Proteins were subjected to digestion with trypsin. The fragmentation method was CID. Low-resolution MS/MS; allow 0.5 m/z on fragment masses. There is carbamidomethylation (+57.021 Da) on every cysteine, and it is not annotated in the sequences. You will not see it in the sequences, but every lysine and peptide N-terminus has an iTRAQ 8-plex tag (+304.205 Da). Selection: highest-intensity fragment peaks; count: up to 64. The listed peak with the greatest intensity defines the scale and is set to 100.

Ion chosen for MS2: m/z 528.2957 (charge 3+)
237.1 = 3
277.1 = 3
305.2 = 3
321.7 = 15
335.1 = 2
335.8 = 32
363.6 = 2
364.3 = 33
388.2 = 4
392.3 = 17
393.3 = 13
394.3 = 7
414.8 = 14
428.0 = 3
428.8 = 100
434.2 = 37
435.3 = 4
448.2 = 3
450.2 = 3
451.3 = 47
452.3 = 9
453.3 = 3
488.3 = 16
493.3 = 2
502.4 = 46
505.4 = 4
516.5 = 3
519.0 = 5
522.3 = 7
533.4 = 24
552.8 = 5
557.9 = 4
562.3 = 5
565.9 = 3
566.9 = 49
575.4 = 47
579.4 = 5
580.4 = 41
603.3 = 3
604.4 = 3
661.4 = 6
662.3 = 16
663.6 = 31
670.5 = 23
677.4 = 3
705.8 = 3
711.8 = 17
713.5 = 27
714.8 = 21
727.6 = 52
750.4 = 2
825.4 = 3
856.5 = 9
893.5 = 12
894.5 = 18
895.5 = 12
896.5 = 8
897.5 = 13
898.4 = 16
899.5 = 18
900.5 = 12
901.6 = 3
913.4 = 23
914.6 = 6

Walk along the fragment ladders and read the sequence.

At charge 3+, a precursor m/z of 528.2957 gives a neutral mass of 1581.865 Da.

y series (read from the C-terminus; start 19.018, water plus a proton):
y1 451.3: +432.3 = K(+304.21)
y2 580.4: +129.1 = E
y(n) 913.4: +333.0 = tentatively F + W, or M(+15.99) + W, order unknown
The whole peptide (MH+) lies 669.5 above the last y ion, matching a gap, left open

b-ion series, N-terminus onward, starting at 1.007 (a proton):
b1 434.2: +433.2 = E with the terminal +304.21
b2 533.4: +99.2 = V
b3 670.5: +137.1 = H

Partial sequence: EVH[333.0 Da]EK.

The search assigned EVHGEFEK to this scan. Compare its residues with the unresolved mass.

333.0 = GEF (calculated 333.132)
Total: 1581.861 Da calculated, 1581.865 Da from the precursor.

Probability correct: 0.99
Peak annotations:
b3^2	335.8
b4^2	364.3
y4^2 or b5^2	428.8
b1	434.2
b1+i	435.3
y1	451.3
y1+i	452.3
b6^2	502.4
a2	505.4
b2	533.4
y2-18	562.3
b7^2	566.9
y7^2	575.4
y2	580.4
b3	670.5
y3 or b4	727.6
b5 or y4	856.5
y5	913.4